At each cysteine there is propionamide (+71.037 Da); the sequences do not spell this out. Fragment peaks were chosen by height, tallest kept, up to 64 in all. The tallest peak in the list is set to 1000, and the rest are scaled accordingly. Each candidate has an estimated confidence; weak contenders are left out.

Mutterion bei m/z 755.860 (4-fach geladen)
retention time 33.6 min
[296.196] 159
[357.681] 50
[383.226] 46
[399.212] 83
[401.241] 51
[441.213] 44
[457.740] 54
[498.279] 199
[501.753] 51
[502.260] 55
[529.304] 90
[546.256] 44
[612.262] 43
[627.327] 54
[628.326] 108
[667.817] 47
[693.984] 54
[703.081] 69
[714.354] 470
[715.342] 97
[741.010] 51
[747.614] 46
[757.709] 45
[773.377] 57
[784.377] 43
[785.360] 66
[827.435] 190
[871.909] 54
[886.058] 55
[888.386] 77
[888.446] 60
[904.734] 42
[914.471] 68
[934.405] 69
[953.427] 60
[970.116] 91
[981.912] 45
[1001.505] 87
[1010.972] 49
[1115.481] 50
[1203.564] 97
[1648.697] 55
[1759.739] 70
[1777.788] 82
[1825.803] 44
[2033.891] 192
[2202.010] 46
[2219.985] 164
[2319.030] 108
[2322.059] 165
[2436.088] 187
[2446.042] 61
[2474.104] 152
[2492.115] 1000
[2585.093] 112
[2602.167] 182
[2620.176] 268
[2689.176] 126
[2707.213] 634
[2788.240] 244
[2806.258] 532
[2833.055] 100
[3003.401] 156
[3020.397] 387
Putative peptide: LTVSQGNTSVQQDKSDESDSSLSEVHSR (confident)
Modifications: none; Elemental formula: C120H198N38O53; Bonds covered: 17 of 27; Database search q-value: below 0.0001; Species: Homo sapiens; Precursor neutral mass: 3019.411 Da
Annotated peaks: 2492.12 y23, 2707.21 y25, 2806.26 y26, 714.35 y6, 3020.40 prec, 2620.18 y24, 2788.24 y26-H2O, 498.28 y4, 2033.89 y18, 827.44 y7, 2602.17 y24-H2O, 2219.99 y20, 296.20 b3-H2O, 2474.10 y23-H2O, 2689.18 y25-H2O, 1203.56 y11, 529.30 b5, 1001.51 y9, 399.21 y3, 1777.79 y16, 914.47 y8, 888.45 b9, 953.43 y17^2, 457.74 y8^2, 627.33 y5, 401.24 b4, 357.68 y6^2, 2202.01 y20-H2O, 383.23 b4-H2O, 784.38 b8-NH3

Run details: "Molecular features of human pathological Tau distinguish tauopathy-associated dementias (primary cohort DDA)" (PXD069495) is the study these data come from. Taxonomy: Homo sapiens. Peptides were generated by digestion with trypsin. Source instrument: timsTOF Pro.